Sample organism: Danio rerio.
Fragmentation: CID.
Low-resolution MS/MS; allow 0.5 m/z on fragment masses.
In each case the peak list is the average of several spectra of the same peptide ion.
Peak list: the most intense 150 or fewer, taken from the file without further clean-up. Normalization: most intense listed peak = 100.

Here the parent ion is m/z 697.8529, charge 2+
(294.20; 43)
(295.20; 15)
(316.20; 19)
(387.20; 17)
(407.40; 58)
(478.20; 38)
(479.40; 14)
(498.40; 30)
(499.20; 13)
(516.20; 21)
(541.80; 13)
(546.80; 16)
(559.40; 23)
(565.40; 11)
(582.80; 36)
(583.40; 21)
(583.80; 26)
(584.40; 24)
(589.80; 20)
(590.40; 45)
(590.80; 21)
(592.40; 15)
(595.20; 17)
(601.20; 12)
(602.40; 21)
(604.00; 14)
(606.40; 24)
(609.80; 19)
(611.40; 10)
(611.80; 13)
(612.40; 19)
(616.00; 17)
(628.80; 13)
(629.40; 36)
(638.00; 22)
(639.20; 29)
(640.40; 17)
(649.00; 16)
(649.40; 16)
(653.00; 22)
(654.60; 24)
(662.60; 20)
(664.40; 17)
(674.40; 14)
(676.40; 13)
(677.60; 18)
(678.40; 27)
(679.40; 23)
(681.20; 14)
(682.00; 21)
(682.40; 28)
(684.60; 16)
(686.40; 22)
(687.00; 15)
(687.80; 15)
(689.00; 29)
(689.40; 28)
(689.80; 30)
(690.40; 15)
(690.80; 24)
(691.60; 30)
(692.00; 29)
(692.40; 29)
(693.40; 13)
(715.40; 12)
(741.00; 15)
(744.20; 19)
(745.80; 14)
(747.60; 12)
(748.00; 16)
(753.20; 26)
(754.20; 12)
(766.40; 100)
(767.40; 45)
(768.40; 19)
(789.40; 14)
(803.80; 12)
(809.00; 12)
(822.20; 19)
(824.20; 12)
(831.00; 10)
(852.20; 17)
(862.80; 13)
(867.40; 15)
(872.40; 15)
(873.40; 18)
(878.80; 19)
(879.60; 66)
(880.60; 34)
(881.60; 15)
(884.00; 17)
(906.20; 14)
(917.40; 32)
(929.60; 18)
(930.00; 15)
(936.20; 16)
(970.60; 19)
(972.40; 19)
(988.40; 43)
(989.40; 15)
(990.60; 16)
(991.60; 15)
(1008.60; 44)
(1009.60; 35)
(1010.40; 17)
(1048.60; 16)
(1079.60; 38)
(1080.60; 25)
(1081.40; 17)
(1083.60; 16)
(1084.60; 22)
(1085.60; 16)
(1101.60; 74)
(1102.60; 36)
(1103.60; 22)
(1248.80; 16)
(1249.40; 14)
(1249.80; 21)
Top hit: SEVAEIC[+57.0215]QAIFK
Assignment confidence: confident, 99%
Runners-up: none
Matched intensity: 35%
Order taken from the database: S1-V3, F11-K12
Explained peaks: y6 766.40; b10 1101.60; y7 879.60; y3 407.40; y6 isotope 767.40; y8 1008.60; y2 294.20; b9 988.40; y4 478.20; y9 1079.60; b10 isotope 1102.60; b6 629.40; y8 isotope 1009.60; y7 isotope 880.60; b8 917.40; precursor-H2O^2+ 689.00; y9 isotope 1080.60; y5 606.40; b5 516.20; b3 316.20; b4 387.20; b10-H2O 1083.60; b9 isotope 989.40; b7 789.40; y4 isotope 479.40